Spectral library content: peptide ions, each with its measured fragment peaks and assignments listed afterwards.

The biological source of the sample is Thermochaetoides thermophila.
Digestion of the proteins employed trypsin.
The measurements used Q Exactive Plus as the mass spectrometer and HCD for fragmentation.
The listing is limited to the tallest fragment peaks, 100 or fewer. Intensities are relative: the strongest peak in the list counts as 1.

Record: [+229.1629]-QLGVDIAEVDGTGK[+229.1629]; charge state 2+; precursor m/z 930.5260
103.391:0.11
103.396:0.05
103.447:0.11
103.451:0.05
103.502:0.05
103.507:0.02
110.071:0.02
136.075:0.02
169.097:0.03
173.149:0.08
173.466:0.18
175.118:0.06
175.156:0.04
186.152:0.02
188.159:0.04
230.169:0.66 <whole tag>
247.196:0.04
248.180:0.11
315.258:0.02
330.232:0.19 <a1>
343.253:0.07
358.227:0.64 <b1>
376.274:0.17 <y1>
385.207:0.02 <int. LGVD>
433.296:0.26 <y2>
443.316:0.09 <a2>
471.311:0.35 <b2>
471.350:0.02
489.247:0.03
528.332:0.27 <b3>
534.343:0.10 <y3>
573.358:0.02 <y4-18>
590.361:0.02
591.365:1.00 <y4>
595.318:0.06
599.408:0.08 <a4>
619.397:0.02
627.401:0.21 <b4>
643.396:0.02
661.416:0.05
670.442:0.03
671.391:0.04
706.392:0.28 <y5>
725.401:0.02 <b5-17>
734.421:0.02
742.428:0.85 <b5>
805.461:0.25 <y6>
827.514:0.04 <a6>
843.471:0.02
852.476:0.07
855.512:0.24 <b6>
898.557:0.02 <a7>
899.504:0.08
900.509:0.11
908.516:0.06
908.924:0.03
913.014:0.03
916.489:0.04 <y7-18>
921.524:0.28 <precursor-18^2>
921.937:0.03
922.021:0.41 <precursor-18^2 M+1>
926.552:0.16 <b7>
934.502:0.22 <y7>
960.565:0.07
961.581:0.05
987.527:0.02 <y8-18>
1005.540:0.33 <y8>
1025.537:0.02
1026.543:0.03
1027.594:0.04 <a8>
1055.589:0.26 <b8>
1076.597:0.02
1118.623:0.36 <y9>
1154.661:0.11 <b9>
1199.656:0.05
1215.644:0.02 <y10-18>
1216.631:0.03 <y10-17>
1233.649:0.22 <y10>
1243.592:0.02
1252.661:0.02 <b10-17>
1256.627:0.02
1266.562:0.03
1269.687:0.37 <b10>
1326.704:0.02 <b11>
1327.702:0.03 <b11 M+1>
1332.713:0.07 <y11>
1389.739:0.25 <y12>
1399.756:0.02 <a12>
1427.745:0.03 <b12>
1484.772:0.03 <b13>
1485.796:0.02 <y13-17>
1501.801:0.02
1502.819:0.18 <y13>
1517.809:0.03
1613.860:0.03
1630.881:0.06
1685.924:0.02
1687.897:0.04
1702.926:0.08
1704.933:0.20
Confidence: 99%

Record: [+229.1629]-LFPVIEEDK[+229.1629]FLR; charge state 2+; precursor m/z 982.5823
109.175:0.07
109.180:0.04
109.231:0.09
109.236:0.04
109.287:0.05
109.291:0.03
110.071:0.07
120.081:0.06 <immonium F>
136.075:0.05
138.054:0.05
159.091:0.02
163.871:0.02
163.982:0.02
167.092:0.06
169.097:0.02
173.149:0.05
173.462:0.08
173.472:0.08
175.118:0.16 <y1>
175.156:0.05
186.152:0.04
188.159:0.04
197.128:0.04 <int. PV>
204.086:0.04
212.102:0.03
230.170:0.85 <whole tag>
248.180:0.15
288.202:0.03 <y2>
315.258:0.41 <a1>
342.270:0.03
343.253:1.00 <b1>
376.275:0.10
396.768:0.03
433.297:0.03
435.270:0.03 <y3>
446.332:0.02
462.327:0.25 <a2>
490.321:0.89 <b2>
587.376:0.05 <b3>
588.849:0.06
645.394:0.03
645.893:0.04
658.450:0.06 <a4>
686.442:0.12 <b4>
713.474:0.03
727.430:0.03
727.859:0.03
732.497:0.03
737.926:0.15 <y10^2>
743.482:0.03
763.375:0.03
771.537:0.03 <a5>
775.503:0.05 <y4-17>
792.528:0.59 <y4>
799.528:0.07 <b5>
802.955:0.03
811.460:0.17 <y11^2>
811.962:0.19 <y11^2 M+1>
838.985:0.04 <b10^2>
862.479:0.03
877.434:0.04
890.527:0.03 <y5-17>
895.524:0.06 <b11^2>
904.027:0.06
904.534:0.12
907.554:0.11 <y5>
928.573:0.05 <b6>
942.508:0.02
943.012:0.04
947.470:0.02
952.563:0.07
961.577:0.03
973.572:0.07 <precursor-18^2>
974.071:0.32 <precursor-17^2>
992.537:0.03
1036.601:0.12 <y6>
1039.069:0.03
1039.571:0.06
1043.510:0.03
1057.610:0.02 <b7>
1058.609:0.04
1148.615:0.04 <y7-17>
1165.635:0.13 <y7>
1172.639:0.18 <b8>
1260.627:0.03
1278.723:0.11 <y8>
1300.727:0.04
1377.802:0.06 <y9>
1414.821:0.05
1423.665:0.03
1447.801:0.02
1457.822:0.07 <y10-17>
1474.843:0.70 <y10>
1494.693:0.03
1604.887:0.03 <y11-17>
1621.909:0.16 <y11>
1622.918:0.18 <y11 M+1>
1735.011:0.04
1735.985:0.03
1807.019:0.03
Confidence: 99%

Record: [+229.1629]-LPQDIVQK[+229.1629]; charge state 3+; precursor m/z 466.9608
149.544:0.01
149.557:0.03
172.071:0.01
173.464:0.01
185.164:0.01
201.123:0.03
220.657:0.02
226.118:0.02 <int. PQ>
228.134:0.01 <int. VQ>
229.169:0.02
230.169:0.14 <whole tag>
243.665:0.03
244.156:0.04 <y2-17^2>
248.180:0.02
252.670:0.02 <y2^2>
270.688:0.02
284.685:0.03
300.166:0.01
302.204:0.01 <y3^2>
315.258:0.06 <a1>
320.732:0.02
324.118:0.05
333.686:0.02
341.144:0.07 <int. PQD>
342.199:0.03
342.249:0.01
343.253:0.35 <b1>
349.243:0.03
365.238:0.01
375.272:0.01
376.274:0.32 <y1>
377.753:0.02
432.292:0.02
433.296:0.32
440.304:0.01 <b2>
442.321:0.06
453.273:0.02
457.332:0.07
486.324:0.03 <y2-18>
487.306:0.14 <y2-17>
492.264:0.02
501.322:0.01
503.331:0.03
504.333:0.53 <y2>
532.365:0.03
541.390:0.16
568.364:0.10 <b3>
586.375:0.01 <y3-17>
589.386:0.02
602.400:0.01
603.401:0.32 <y3>
611.406:0.02
616.349:0.08
618.404:0.01
621.344:0.01
640.458:0.06
666.365:0.03 <b4-17>
682.389:0.04
683.391:1.00 <b4>
697.480:0.03
716.484:0.01 <y4>
729.436:0.01
754.501:0.02
760.450:0.03
768.481:0.02 <a5>
796.475:0.18 <b5>
811.522:0.03
831.514:0.01 <y5>
840.549:0.01
867.543:0.01 <a6>
868.544:0.11
895.545:0.02 <b6>
Confidence: 99%